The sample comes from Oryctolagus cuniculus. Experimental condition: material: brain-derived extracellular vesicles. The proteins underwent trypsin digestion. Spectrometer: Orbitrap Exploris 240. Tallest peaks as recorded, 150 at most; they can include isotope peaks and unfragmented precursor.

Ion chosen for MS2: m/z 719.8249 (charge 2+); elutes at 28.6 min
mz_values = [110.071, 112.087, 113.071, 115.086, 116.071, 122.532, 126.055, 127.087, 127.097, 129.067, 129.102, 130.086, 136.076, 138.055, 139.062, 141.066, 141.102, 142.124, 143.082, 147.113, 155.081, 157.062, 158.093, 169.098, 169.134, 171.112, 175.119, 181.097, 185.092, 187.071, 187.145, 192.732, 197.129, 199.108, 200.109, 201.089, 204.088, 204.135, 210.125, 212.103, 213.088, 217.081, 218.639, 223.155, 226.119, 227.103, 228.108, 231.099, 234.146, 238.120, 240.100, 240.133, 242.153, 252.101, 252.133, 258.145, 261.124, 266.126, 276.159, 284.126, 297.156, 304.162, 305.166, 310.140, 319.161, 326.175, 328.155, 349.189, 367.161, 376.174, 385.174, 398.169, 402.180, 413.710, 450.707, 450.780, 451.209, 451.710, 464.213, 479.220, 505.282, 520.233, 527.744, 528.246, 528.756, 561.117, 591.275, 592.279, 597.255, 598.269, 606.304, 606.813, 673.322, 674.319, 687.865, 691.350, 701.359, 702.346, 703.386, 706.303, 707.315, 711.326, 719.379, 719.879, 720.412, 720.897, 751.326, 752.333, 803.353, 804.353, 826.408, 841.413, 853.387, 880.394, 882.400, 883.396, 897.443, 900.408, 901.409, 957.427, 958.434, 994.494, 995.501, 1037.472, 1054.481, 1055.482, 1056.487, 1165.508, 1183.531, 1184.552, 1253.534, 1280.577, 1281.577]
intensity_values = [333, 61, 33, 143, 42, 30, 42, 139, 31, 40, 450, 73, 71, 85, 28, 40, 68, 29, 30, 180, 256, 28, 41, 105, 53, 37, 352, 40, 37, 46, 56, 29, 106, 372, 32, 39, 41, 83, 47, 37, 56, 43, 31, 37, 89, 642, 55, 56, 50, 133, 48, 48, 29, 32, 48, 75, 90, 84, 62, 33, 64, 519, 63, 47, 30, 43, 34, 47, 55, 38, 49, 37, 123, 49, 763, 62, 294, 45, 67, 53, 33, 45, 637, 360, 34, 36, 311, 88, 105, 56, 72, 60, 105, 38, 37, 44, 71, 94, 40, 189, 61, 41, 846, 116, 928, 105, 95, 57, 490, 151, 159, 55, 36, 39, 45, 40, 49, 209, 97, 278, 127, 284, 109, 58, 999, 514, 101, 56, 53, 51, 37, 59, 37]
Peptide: GTPEPGPPN(+0.98)ATDER - 99%
Modified residues: deamidation on N9 | Molecular formula: C59H91N17O25 | Monoisotopic mass: 1437.6372 Da | Mass error: -1.4 ppm | Matched intensity: 57% | Residues whose order the peaks leave open: G1-T2, T11-D12
Assignments: 112.087 -> imm. R-NH3; 127.087 -> int. PG-CO; 141.066 -> b2-H2O+; 155.081 -> int. PG; 158.093 -> y1-NH3+; 171.112 -> int. TP-CO; 175.119 -> y1+; 181.097 -> int. TP-H2O; 185.092 -> int. PN(+0.98)-CO; 187.071 -> int. N(+0.98)A; 199.108 -> int. TP; 200.109 -> int. TP isotope; 213.088 -> int. PN(+0.98); 217.081 -> int. TD; 227.103 -> int. PE; 228.108 -> int. PE isotope; 238.120 -> b3-H2O+; 252.133 -> int. PGP; 284.126 -> int. EPG; 304.162 -> y2+; 305.166 -> y2+ isotope; 310.140 -> int. PPN(+0.98); 349.189 -> int. PGPP; 367.161 -> b4-H2O+; 385.174 -> b4+; 402.180 -> y7++; 450.707 -> y8++; 451.209 -> y8++ isotope; 451.710 -> y8++ 2nd isotope; 464.213 -> b5-H2O+; 479.220 -> y9++; 520.233 -> y4+; 527.744 -> y10++; 528.246 -> y10++ isotope; 591.275 -> y5+; 592.279 -> y5+ isotope; 597.255 -> int. PPN(+0.98)ATD; 706.303 -> y6+; 803.353 -> y7+; 804.353 -> y7+ isotope; 882.400 -> y8-H2O+; 883.396 -> y8-H2O+ isotope; 900.408 -> y8+; 901.409 -> y8+ isotope; 957.427 -> y9+; 958.434 -> y9+ isotope; 1054.481 -> y10+; 1055.482 -> y10+ isotope; 1056.487 -> y10+ 2nd isotope; 1165.508 -> y11-H2O+; 1183.531 -> y11+; 1280.577 -> y12+; 1281.577 -> y12+ isotope